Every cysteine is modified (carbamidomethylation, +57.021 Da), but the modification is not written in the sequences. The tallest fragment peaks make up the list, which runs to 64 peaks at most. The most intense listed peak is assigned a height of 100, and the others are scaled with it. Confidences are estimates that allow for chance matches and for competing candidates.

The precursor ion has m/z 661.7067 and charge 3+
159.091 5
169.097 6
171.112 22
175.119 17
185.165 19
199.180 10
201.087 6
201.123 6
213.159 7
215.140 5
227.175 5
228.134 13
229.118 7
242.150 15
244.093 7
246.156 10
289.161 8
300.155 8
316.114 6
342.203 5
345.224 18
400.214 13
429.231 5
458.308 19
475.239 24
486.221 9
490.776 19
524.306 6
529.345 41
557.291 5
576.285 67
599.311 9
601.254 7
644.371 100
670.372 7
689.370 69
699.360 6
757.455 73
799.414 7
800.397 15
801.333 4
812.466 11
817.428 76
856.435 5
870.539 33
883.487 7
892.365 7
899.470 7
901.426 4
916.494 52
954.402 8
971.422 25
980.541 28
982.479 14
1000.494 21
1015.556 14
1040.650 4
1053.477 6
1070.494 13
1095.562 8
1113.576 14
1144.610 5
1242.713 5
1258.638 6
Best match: LVDTLQADSGLLLDALVAR
Match confidence: almost certain, 99%
Modifications: none
Chemical formula: C87H151N23O29
Calculated monoisotopic mass: 1982.1048 Da
Intensity explained: 41%
Cleavages seen: 15 of 18
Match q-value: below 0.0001
Measured neutral mass: 1982.098 Da
Peak annotations: {"y6": 644.371, "y7": 757.455, "y5": 529.345, "y8": 870.539, "b10": 1000.494, "y4": 458.308, "a2": 185.165, "y3": 345.224, "y1": 175.119, "b10-H2O": 982.479, "b11": 1113.576, "y2": 246.156, "internal LDA": 300.155, "b11-H2O": 1095.562, "b6": 670.372, "b2": 213.159, "b5-H2O": 524.306, "b8": 856.435, "b4": 429.231, "y12": 1242.713, "internal LLD": 342.203, "y10": 1040.650}

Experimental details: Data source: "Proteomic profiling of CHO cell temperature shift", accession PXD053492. The sample analysed here came from Cricetulus griseus. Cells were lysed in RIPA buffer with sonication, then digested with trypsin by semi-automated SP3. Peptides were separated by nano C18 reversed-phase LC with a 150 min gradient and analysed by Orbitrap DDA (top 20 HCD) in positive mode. Sample conditions: strain: CHO-K1 (monoclonal antibody producing); material: cells; medium: SFM-II; treatment: temperature shift to 31 °C. Proteins were proteolysed with trypsin. Fragmentation was carried out by HCD, with Orbitrap Eclipse as the instrument.